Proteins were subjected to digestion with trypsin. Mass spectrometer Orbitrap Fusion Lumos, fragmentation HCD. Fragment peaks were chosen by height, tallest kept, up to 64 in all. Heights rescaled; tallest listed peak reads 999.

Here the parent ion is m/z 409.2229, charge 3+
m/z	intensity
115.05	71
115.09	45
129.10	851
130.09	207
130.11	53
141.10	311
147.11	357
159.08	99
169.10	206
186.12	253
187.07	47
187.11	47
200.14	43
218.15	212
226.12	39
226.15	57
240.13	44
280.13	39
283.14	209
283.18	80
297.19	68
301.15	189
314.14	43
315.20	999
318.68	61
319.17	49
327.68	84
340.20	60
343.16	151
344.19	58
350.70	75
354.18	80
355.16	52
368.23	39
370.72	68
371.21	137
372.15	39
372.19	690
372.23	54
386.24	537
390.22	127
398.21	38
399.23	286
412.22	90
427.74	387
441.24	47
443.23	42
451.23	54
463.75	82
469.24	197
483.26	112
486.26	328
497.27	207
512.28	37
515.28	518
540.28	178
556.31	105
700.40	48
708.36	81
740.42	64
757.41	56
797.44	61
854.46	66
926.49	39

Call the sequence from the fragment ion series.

The precursor, m/z 409.2229 with charge state 3+, has neutral mass 1224.647 Da.

Reading the y ions from the C-terminus, with water plus a proton (19.018) as the start:
y1 147.11: +128.09 = K
y2 218.15: +71.04 = A
y3 315.20: +97.05 = P
y4 386.24: +71.04 = A
y5 515.28: +129.04 = E
y(n) 757.41: +242.13 = a gap (could be E + L/I, or K + N, in either order)
Delta mass, final y ion to intact peptide (MH+): 468.24 = unidentified residues

We read the b series from the N-terminus, starting from a proton (1.007):
b2 186.12: +185.11 = a gap (could be G + K, in either order)
b3 301.15: +115.03 = D
b4 372.19: +71.04 = A
b5 469.24: +97.05 = P

What the steps support is {185.11}DAP{242.13}EAPAK; they leave the rest open.

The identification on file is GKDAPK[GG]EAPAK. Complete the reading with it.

Gap 185.11 -> GK (185.116)
Gap 242.13 -> K[GG] (242.138)
The whole peptide comes to 1224.646 Da, against 1224.647 measured.

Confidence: 99%
Assignments: y1-H2O (129.10); y1-NH3 (130.09); y1-H2O M+1 (130.11); y1 (147.11); DA-CO internal (159.08); b2-NH3 (169.10); b2 (186.12); DA internal (187.07); y2-H2O (200.14); y2 (218.15); b5-H2O++ (226.12); APA internal (240.13); b3-H2O (283.14); y3-H2O (297.19); b3 (301.15); y3 (315.20); PK[GG] internal (340.20); a4 (344.19); b4-H2O (354.18); b4-NH3 (355.16); y4-H2O (368.23); b4 (372.19); y4 (386.24); y10+++ (390.22); KDAP internal (412.22); y7++ (427.74); a5 (441.24); K[GG]EA internal (443.23); b5-H2O (451.23); b5 (469.24); y5-H2O (497.27); y5 (515.28); b10++ (540.28); PK[GG]EAPA internal (708.36); y6 (757.41)